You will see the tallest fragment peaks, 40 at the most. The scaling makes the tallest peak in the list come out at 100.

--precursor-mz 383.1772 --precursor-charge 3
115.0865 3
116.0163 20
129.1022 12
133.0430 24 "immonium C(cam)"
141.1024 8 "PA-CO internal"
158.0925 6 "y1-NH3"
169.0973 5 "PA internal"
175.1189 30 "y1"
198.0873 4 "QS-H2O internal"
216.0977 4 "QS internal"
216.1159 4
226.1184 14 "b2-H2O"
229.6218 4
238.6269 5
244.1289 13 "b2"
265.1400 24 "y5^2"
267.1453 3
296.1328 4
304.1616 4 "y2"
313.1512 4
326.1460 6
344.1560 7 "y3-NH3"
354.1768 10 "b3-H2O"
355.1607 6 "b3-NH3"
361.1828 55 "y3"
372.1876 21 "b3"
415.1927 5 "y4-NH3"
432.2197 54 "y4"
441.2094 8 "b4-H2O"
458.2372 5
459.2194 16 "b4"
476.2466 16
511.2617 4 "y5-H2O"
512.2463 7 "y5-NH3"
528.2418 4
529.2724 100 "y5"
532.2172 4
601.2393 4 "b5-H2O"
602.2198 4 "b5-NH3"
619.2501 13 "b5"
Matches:
1) DKQSC[+57.0215]PAGER (99%)
Modifications: carbamidomethylation on C5
Chemical formula: C44H74N16O18S
Intensity explained: 83%
Protein: IgGFc-binding protein (FCGBP, Q9Y6R7)
Location: 837-846
Species: Homo sapiens
Observed mass: 1146.510 Da
Order taken from the database: D1-K2

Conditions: Taxonomy: Homo sapiens. Conditions of this sample: clinical group: histologically normal; time: adult; material: rectum; extract: SDS-PAGE gel protein fractionation; method: gel fractionation, LTQ Orbitrap Elite; fraction: 17. Protein digestion was performed with trypsin. The data were collected using HCD fragmentation.